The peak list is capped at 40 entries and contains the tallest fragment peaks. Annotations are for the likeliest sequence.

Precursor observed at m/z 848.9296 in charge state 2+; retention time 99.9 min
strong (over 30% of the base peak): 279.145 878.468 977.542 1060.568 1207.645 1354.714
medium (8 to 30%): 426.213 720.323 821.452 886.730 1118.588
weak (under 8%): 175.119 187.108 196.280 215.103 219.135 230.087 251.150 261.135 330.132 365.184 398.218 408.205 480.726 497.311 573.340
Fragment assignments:
| m/z | ion |
|---|---|
| 175.119 | y1 |
| 251.150 | a2 |
| 261.135 | b2-H2O |
| 279.145 | b2 |
| 398.218 | a3 |
| 408.205 | b3-H2O |
| 426.213 | b3 |
| 573.340 | y5 |
| 720.323 | b5 |
| 821.452 | y7 |
| 878.468 | y8 |
| 977.542 | y9 |
| 1207.645 | y11-CH4SO |
| 1354.714 | y12-CH4SO |
Assignment: (fo)-LHFFM(ox)VGFTPLTSR [strong, 85%]; or something else [very weak, 15%]
Modified residues: formylation on the N-terminus and oxidation on M5; Calculated mass: 1695.8443 Da; Mass error: +0.2 ppm; Backbone bonds with an ion: 7 of 13; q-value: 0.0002; Protein: Tubulin beta-1/beta-2 chain (TUBB1, P04690); Precursor neutral mass: 1695.845 Da; Order not shown by the fragments: L1-H2, F4-M5, F8-T9, P10-S13

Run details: Sample source (organism): Chlamydomonas reinhardtii. Sample details: material: cells, membrane-enriched pellet; treatment: UV-B; time: 16 h; medium: High Salt Medium. The proteins had been digested by trypsin. The data come from Q Exactive HF.